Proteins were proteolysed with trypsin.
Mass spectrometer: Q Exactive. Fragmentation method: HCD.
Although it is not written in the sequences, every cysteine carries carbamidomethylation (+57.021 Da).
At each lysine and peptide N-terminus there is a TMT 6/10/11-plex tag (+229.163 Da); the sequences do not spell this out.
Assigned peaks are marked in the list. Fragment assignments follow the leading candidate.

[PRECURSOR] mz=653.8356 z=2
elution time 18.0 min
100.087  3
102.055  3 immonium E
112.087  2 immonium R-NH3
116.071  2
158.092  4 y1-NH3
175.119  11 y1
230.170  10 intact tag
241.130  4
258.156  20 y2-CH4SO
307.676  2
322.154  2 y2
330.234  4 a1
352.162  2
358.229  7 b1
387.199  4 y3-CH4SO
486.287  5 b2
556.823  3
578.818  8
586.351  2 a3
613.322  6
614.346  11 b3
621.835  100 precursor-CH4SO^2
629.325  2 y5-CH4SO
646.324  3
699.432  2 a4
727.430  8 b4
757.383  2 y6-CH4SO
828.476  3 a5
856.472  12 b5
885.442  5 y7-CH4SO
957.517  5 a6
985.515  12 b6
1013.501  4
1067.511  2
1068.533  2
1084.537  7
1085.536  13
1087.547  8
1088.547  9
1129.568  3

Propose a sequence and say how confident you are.
QQQLEEM[Oxidation]R
Assignment confidence: confident
Alternative assignments: none close

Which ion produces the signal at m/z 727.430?
What appears at m/z 727.430 is b4, namely the first 4 residues (QQQL), charge 1+.